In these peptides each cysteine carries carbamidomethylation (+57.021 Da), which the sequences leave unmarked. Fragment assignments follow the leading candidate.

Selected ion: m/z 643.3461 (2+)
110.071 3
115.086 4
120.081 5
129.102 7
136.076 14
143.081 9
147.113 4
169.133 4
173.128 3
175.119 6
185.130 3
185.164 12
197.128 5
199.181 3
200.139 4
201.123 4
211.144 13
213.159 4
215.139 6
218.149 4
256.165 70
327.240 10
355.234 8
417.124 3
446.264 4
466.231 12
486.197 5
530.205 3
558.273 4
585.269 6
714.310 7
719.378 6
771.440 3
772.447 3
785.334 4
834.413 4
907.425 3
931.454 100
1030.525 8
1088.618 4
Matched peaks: 147.11 [y1], 218.15 [y2], 446.26 [y4], 719.38 [y6], 931.45 [y8], 466.23 [y8^2+], 1030.53 [y9], 143.08 [b2], 256.17 [b3], 355.23 [b4], 129.10 [y1-H2O], 200.14 [y2-H2O], 201.12 [y2-NH3], 115.09 [a2], 327.24 [a4], 169.13 [VP-CO internal], 185.13 [AL internal], 185.16 [LV-CO internal], 197.13 [VP internal], 213.16 [LV internal], 585.27 [PDCLV internal], 714.31 [PDCLVE internal]
Matches: {"AALVPDCLVEAK": "99%"}
PTMs: only the fixed ones
Theoretical neutral mass: 1284.6748 Da
Precursor error: +2.2 ppm
Share of listed intensity explained: 77%
Bond coverage: 7 of 11
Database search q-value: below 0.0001
Observed mass: 1284.678 Da
Residues whose order the peaks leave open: P5-D6, C7-L8, V9-E10

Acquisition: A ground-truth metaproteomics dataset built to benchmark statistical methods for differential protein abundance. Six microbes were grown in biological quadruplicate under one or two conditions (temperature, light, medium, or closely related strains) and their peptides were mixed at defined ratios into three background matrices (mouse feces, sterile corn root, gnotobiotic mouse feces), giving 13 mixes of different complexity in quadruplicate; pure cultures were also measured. Proteolysis was carried out with trypsin. How were the spectra acquired? On Orbitrap Exploris 480, using HCD.